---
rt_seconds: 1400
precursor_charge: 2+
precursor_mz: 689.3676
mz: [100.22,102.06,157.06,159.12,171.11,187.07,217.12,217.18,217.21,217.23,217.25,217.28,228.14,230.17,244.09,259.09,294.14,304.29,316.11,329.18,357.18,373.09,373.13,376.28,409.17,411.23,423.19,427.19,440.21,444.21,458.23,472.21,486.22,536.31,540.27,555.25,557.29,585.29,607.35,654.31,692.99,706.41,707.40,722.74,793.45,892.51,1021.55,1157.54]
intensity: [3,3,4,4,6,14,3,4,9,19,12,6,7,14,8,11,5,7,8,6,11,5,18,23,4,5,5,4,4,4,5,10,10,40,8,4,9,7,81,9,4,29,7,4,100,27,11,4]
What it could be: {"LGGEEVSVAC(+57.02)K(+229.16)": 0.99}
Molecular formula: C55[13C]4H101N14[15N]O20S | Mass error: +2.5 ppm | Explained intensity: 75% | Protein's organism: Rattus norvegicus | Precursor neutral mass: 1376.721 Da | Order taken from the database: L1-G2
Annotated peaks: 376.28 = y1+, 536.31 = y2+, 607.35 = y3+, 706.41 = y4+, 793.45 = y5+, 892.51 = y6+, 1021.55 = y7+, 171.11 = b2+, 228.14 = b3+, 357.18 = b4+, 486.22 = b5+, 585.29 = b6+, 654.31 = b7-H2O+, 329.18 = a4+, 557.29 = a6+, 187.07 = int GE, 244.09 = int GGE, 259.09 = int EE, 316.11 = int GEE, 373.13 = int GGEE, 102.06 = Imm-E, 230.17 = tag ion

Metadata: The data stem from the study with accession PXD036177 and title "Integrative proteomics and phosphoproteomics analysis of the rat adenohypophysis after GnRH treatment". Organism of origin: Rattus norvegicus. Conditions of this sample: material: adenohypophysis; multiplexed conditions: negative control and GnRH (gonadorelin) treated. Protein digestion was performed with trypsin. Which instrument and fragmentation? Q Exactive HF and HCD.